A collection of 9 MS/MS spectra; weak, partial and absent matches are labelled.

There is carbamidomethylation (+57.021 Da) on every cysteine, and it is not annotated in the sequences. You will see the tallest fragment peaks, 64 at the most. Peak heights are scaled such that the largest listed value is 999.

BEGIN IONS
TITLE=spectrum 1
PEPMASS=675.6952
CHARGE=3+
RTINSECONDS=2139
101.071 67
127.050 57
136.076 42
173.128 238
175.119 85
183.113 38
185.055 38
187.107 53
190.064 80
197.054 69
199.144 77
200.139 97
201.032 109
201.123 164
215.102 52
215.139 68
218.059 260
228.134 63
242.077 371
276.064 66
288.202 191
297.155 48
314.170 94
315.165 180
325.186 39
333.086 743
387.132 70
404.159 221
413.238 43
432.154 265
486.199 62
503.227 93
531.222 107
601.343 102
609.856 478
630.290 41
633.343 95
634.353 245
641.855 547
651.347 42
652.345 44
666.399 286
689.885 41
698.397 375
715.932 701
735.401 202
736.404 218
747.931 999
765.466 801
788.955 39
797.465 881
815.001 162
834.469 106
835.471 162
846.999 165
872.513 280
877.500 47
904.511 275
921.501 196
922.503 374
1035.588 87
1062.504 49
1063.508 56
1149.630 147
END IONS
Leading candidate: GCDVVVIPAGVPRKPGM(ox)TR, 90%
Matched peaks: y_1+ at 175.12; y_12++ at 641.86; y_13++ at 698.40; y_14++ at 747.93; y_15++ at 797.47; y_16++ at 847.00; y_17++ at 904.51; b_2+ at 218.06; b_3+ at 333.09; b_4+ at 432.15; b_5+ at 531.22; b_6+ at 630.29; y_12-CH4SO++ at 609.86; y_12-NH3++ at 633.34; y_13-CH4SO++ at 666.40; y_13-NH3++ at 689.89; y_14-CH4SO++ at 715.93; y_15-CH4SO++ at 765.47; y_15-NH3++ at 788.96; y_16-CH4SO++ at 815.00; y_17-CH4SO++ at 872.51; b_13-NH3++ at 652.35; a_2+ at 190.06; a_4+ at 404.16; a_5+ at 503.23; internal DV-CO at 187.11; internal VV at 199.14; internal DV at 215.10; internal AGV at 228.13; internal CD at 276.06; internal DVV at 314.17; internal PAGV at 325.19; internal DVVV at 413.24

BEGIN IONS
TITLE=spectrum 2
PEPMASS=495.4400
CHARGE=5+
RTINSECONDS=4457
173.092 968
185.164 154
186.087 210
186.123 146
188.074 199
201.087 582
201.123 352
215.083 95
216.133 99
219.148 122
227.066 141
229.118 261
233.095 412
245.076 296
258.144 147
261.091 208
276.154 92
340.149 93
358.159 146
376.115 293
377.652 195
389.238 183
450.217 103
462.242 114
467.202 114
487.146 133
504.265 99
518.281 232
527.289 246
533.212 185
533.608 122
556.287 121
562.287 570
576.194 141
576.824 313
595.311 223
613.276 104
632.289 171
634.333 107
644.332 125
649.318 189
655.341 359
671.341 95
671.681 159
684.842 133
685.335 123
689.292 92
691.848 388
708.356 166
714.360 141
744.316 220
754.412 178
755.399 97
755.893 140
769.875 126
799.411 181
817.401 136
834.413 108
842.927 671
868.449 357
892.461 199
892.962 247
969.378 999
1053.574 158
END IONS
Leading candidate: AEMEDLVSSKDDVGKNVHELEK as its M+1 isotope, 90%
Matched peaks: y_2+ at 276.15; y_3+ at 389.24; y_4+ at 518.28; y_5+ at 655.34; y_6+ at 754.41; y_7+ at 868.45; y_9+ at 1053.57; y_9++ at 527.29; y_10++ at 576.82; y_11++ at 634.33; y_12++ at 691.85; y_13++ at 755.89; y_13+++ at 504.27; y_14++ at 799.41; y_15++ at 842.93; y_15+++ at 562.29; y_16++ at 892.46; y_16+++ at 595.31; y_18+++ at 671.34; y_19+++ at 714.36; b_2+ at 201.09; b_5+ at 576.19; y_2-H2O+ at 258.14; y_15-NH3++ at 834.41; a_2+ at 173.09; internal GK at 186.12; internal DL-CO at 201.12; internal SK at 216.13; internal ED-H2O at 227.07; internal DL at 229.12; internal EM-CO at 233.10; internal ED at 245.08; internal EM at 261.09; internal EDL-H2O at 340.15; internal EDL at 358.16; internal MED at 376.12; y_18+++ M+1 at 671.68; y_16++ M+1 at 892.96

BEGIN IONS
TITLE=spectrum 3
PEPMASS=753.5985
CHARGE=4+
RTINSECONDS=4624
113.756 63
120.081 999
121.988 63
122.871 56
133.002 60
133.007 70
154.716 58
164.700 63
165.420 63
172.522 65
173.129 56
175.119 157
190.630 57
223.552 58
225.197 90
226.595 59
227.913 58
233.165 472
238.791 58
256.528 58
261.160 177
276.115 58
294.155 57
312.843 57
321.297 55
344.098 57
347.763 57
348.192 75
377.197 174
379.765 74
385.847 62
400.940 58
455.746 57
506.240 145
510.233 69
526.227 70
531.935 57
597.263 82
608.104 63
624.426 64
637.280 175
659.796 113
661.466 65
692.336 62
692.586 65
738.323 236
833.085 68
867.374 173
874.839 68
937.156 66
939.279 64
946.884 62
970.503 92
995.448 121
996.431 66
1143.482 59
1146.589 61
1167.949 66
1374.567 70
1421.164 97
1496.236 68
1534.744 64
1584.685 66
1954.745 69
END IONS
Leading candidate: FLSNGHVTIPGQQDKDMFQ(deam)ETMEAMR, 45%; else FLSN(deam)GHVTIPGQQDKDMFQETMEAMR, 40%
The fragments leave the site open.
Matched peaks (first sequence): y_1+ at 175.12; y_3+ at 377.20; y_4+ at 506.24; y_5+ at 637.28; y_6+ at 738.32; y_7+ at 867.37; y_9+ at 1143.48; b_2+ at 261.16; b_3+ at 348.19; a_2+ at 233.17; internal GHV at 294.16; internal PGQQD at 526.23; imm. F at 120.08

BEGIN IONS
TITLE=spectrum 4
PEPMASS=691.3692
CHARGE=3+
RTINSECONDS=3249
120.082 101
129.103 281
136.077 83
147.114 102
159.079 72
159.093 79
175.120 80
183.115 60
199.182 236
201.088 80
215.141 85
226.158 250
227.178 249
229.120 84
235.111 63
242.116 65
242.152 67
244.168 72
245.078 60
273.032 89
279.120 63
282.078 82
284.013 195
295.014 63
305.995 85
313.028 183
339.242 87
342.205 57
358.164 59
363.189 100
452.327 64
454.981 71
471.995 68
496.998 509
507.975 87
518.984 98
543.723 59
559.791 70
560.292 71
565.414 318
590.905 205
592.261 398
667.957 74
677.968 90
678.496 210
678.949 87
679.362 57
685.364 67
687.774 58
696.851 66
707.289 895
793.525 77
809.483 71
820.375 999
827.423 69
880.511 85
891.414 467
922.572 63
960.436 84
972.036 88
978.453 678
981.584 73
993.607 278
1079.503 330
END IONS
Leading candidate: PKILLLDEATSALDNDSEK, 99%
Matched peaks: y_1+ at 147.11; y_3+ at 363.19; y_5+ at 592.26; y_6+ at 707.29; y_7+ at 820.38; y_8+ at 891.41; y_9+ at 978.45; y_10+ at 1079.50; b_2+ at 226.16; b_3+ at 339.24; b_4+ at 452.33; b_5+ at 565.41; b_6+ at 678.50; b_7+ at 793.53; b_8+ at 922.57; b_9+ at 993.61; y_1-H2O+ at 129.10; y_9-H2O+ at 960.44; prec-H2O+++ at 685.36; internal SA at 159.08; internal IL-CO at 199.18; internal EA at 201.09; internal IL at 227.18; internal LD at 229.12; internal DE at 245.08; internal LLD at 342.21; internal LDE at 358.16

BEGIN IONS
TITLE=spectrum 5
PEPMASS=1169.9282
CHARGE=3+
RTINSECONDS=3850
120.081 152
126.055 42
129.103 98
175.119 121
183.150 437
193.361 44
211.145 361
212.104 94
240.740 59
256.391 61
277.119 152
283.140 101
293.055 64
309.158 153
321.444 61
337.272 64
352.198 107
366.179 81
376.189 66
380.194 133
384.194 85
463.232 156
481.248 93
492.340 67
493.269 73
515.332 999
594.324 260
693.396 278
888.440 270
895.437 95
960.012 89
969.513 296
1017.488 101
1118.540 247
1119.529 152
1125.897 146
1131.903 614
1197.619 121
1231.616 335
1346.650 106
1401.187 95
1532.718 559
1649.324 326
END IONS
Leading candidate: IPPNATLVFEVELFEFKGEDLTEEEDGGIIR as its M+1 isotope, 90%
Matched peaks: y_1+ at 175.12; y_5+ at 515.33; y_8+ at 888.44; y_9+ at 1017.49; y_10+ at 1118.54; y_11+ at 1231.62; y_12+ at 1346.65; y_14+ at 1532.72; y_30+++ at 1131.90; b_2+ at 211.15; b_5+ at 493.27; b_6+ at 594.32; y_16-H2O++ at 895.44; a_2+ at 183.15; internal PN at 212.10; internal FE at 277.12; internal PNA at 283.14; internal PPN at 309.16; internal VFE at 376.19; internal PPNA at 380.19; imm. F at 120.08

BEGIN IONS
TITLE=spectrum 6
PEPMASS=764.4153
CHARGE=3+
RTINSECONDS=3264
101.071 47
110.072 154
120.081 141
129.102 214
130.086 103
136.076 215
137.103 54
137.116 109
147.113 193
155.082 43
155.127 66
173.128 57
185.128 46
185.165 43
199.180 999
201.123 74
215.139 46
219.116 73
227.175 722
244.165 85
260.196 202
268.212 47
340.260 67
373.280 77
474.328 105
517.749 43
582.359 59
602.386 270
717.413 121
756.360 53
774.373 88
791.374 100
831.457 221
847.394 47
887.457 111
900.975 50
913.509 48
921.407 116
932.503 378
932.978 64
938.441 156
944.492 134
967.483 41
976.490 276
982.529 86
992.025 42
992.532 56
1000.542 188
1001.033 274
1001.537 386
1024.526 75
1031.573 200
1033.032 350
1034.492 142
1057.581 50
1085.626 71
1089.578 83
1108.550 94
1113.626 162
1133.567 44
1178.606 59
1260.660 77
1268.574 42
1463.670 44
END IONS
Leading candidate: ILLSSGRDASLM(ox)VTNDGATILK, 99%
Matched peaks: y_1+ at 147.11; y_2+ at 260.20; y_3+ at 373.28; y_4+ at 474.33; y_6+ at 602.39; y_7+ at 717.41; y_8+ at 831.46; y_9+ at 932.50; y_10+ at 1031.57; y_11+ at 1178.61; y_18++ at 932.98; y_19++ at 976.49; y_20++ at 1033.03; y_21++ at 1089.58; b_2+ at 227.18; b_3+ at 340.26; b_9+ at 913.51; b_10+ at 1000.54; b_11+ at 1113.63; b_12+ at 1260.66; y_1-H2O+ at 129.10; y_1-NH3+ at 130.09; y_18-CH4SO++ at 900.98; y_19-CH4SO++ at 944.49; y_19-H2O++ at 967.48; y_20-CH4SO++ at 1001.03; y_20-NH3++ at 1024.53; y_21-CH4SO++ at 1057.58; b_10-H2O+ at 982.53; a_2+ at 199.18; a_11+ at 1085.63; internal LS-CO at 173.13; internal LS at 201.12; internal TI at 215.14; y_20-CH4SO++ M+1 at 1001.54

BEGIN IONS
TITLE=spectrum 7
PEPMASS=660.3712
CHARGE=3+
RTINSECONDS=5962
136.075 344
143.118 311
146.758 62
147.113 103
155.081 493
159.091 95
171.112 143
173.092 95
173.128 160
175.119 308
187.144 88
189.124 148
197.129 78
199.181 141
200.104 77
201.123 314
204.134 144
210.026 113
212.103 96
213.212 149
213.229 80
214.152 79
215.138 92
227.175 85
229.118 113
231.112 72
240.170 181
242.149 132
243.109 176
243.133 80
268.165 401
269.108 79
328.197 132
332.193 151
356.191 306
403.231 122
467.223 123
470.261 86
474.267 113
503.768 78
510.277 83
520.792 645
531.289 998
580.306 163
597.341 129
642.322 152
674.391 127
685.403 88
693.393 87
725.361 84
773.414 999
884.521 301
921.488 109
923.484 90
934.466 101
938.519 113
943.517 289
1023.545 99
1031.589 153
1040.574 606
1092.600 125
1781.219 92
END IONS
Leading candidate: GANIQLLDLPGIIEGAAQGK as its M+1 isotope, 90%
Matched peaks: y_1+ at 147.11; y_2+ at 204.13; y_3+ at 332.19; y_4+ at 403.23; y_5+ at 474.27; y_6+ at 531.29; y_8+ at 773.41; y_10+ at 943.52; y_11+ at 1040.57; y_11++ at 520.79; b_3+ at 243.11; b_4+ at 356.19; b_6+ at 597.34; b_9+ at 938.52; b_11+ at 1092.60; y_7-H2O+ at 642.32; y_11-NH3+ at 1023.55; b_5-NH3+ at 467.22; b_6-NH3+ at 580.31; b_7-NH3+ at 693.39; a_4+ at 328.20; internal GI-CO at 143.12; internal PG at 155.08; internal GI at 171.11; internal LL-CO at 199.18; internal AQ at 200.10; internal LD-CO at 201.12; internal IE-CO at 215.14; internal LL at 227.18; internal LD at 229.12; internal IQ at 242.15; internal IE at 243.13; internal LPG at 268.17; internal QLLD at 470.26

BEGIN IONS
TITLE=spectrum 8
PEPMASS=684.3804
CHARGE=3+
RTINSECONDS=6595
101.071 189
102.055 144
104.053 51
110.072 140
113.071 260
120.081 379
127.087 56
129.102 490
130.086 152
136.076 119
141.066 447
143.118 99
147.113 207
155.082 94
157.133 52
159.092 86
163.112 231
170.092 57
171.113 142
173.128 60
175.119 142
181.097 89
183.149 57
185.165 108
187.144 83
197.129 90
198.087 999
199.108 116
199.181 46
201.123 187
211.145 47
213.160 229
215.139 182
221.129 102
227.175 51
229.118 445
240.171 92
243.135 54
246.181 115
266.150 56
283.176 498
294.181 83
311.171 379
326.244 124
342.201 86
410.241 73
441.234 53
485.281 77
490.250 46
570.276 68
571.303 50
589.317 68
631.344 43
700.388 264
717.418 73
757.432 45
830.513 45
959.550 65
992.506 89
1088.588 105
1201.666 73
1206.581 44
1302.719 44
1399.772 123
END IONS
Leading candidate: (carb)-PGIVELPTLEELKVDEVK, 99%
Matched peaks: y_1+ at 147.11; y_2+ at 246.18; y_4+ at 490.25; y_5+ at 589.32; y_6+ at 717.42; y_8+ at 959.55; y_9+ at 1088.59; y_10+ at 1201.67; y_11+ at 1302.72; y_12+ at 1399.77; y_12++ at 700.39; b_1+ at 141.07; b_2+ at 198.09; b_3+ at 311.17; b_4+ at 410.24; y_1-H2O+ at 129.10; y_1-NH3+ at 130.09; y_5-H2O+ at 571.30; a_1+ at 113.07; a_2+ at 170.09; a_3+ at 283.18; internal GI-CO at 143.12; internal GI at 171.11; internal PT-H2O at 181.10; internal LP-CO at 183.15; internal IV-CO at 185.17; internal TL-CO at 187.14; internal TL-H2O at 197.13; internal PT at 199.11; internal VE-CO at 201.12; internal LP at 211.15; internal IV at 213.16; internal TL at 215.14; internal VE at 229.12; internal EL at 243.14; internal IVE at 342.20; internal ELPT at 441.23; internal PTLEE at 570.28; imm. E at 102.06

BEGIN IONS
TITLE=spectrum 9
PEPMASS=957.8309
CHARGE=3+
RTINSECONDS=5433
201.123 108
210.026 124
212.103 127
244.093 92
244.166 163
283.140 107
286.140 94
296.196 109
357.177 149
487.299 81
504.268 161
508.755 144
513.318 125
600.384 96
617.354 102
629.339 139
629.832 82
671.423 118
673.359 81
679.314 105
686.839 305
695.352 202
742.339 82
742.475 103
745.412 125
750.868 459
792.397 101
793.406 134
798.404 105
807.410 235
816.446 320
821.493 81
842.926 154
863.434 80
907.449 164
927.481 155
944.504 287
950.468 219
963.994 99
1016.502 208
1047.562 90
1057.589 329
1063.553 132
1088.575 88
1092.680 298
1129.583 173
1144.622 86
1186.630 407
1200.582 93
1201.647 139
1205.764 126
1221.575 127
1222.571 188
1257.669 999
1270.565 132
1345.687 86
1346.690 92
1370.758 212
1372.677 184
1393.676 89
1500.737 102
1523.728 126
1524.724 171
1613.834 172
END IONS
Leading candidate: RKLDGETTDLQDQIAELQAQIDELK as its M+1 isotope, 90%
Matched peaks: y_4+ at 504.27; y_5+ at 617.35; y_6+ at 745.41; y_7+ at 816.45; y_8+ at 944.50; y_9+ at 1057.59; y_10+ at 1186.63; y_11+ at 1257.67; y_11++ at 629.34; y_12+ at 1370.76; b_4+ at 513.32; b_9+ at 1016.50; b_9++ at 508.76; b_10+ at 1129.58; b_12+ at 1372.68; b_12++ at 686.84; b_13+ at 1500.74; b_13++ at 750.87; b_14+ at 1613.83; b_14++ at 807.41; b_15++ at 842.93; b_16++ at 907.45; b_17++ at 963.99; b_19++ at 1063.55; y_8-NH3+ at 927.48; b_14-H2O++ at 798.40; internal QD at 244.09; internal LDG at 286.14; internal DLQ at 357.18

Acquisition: The material is from Homo sapiens. The digesting enzyme was trypsin. Fragment ions were generated by HCD.